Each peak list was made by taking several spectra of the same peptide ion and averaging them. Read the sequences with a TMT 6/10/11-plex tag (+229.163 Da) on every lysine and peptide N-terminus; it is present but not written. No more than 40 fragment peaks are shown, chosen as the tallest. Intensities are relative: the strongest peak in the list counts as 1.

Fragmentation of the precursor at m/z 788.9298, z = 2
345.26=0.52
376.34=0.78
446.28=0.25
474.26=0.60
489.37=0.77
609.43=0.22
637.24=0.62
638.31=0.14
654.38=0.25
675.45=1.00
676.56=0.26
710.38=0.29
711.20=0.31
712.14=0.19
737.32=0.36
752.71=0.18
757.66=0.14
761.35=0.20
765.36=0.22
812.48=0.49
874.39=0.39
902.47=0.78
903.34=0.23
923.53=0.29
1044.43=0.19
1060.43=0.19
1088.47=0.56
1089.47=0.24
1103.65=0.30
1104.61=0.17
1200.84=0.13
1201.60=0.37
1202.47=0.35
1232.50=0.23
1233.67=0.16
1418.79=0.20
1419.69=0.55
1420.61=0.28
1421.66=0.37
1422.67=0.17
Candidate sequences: {"DEYQHWIK": "99%"}
Explained intensity: 66%
Identified fragments:
345.26=0.52 b1
376.34=0.78 y1
446.28=0.25 a2
474.26=0.60 b2
489.37=0.77 y2
609.43=0.22 a3
637.24=0.62 b3
638.31=0.14 b3 isotope
654.38=0.25 ?
675.45=1.00 y3
676.56=0.26 y3 isotope
710.38=0.29 ?
711.20=0.31 ?
712.14=0.19 ?
737.32=0.36 ?
752.71=0.18 ?
757.66=0.14 ?
761.35=0.20 ?
765.36=0.22 b4
812.48=0.49 y4
874.39=0.39 ?
902.47=0.78 b5
903.34=0.23 b5 isotope
923.53=0.29 y5-NH3
1044.43=0.19 ?
1060.43=0.19 ?
1088.47=0.56 b6
1089.47=0.24 b6 isotope
1103.65=0.30 y6
1104.61=0.17 y6 isotope
1200.84=0.13 ?
1201.60=0.37 b7
1202.47=0.35 b7 isotope
1232.50=0.23 ?
1233.67=0.16 ?
1418.79=0.20 ?
1419.69=0.55 ?
1420.61=0.28 ?
1421.66=0.37 ?
1422.67=0.17 ?

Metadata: The origin of the sample is Zea mays. Fragmentation method: CID. Fragment tolerance: 0.5 m/z.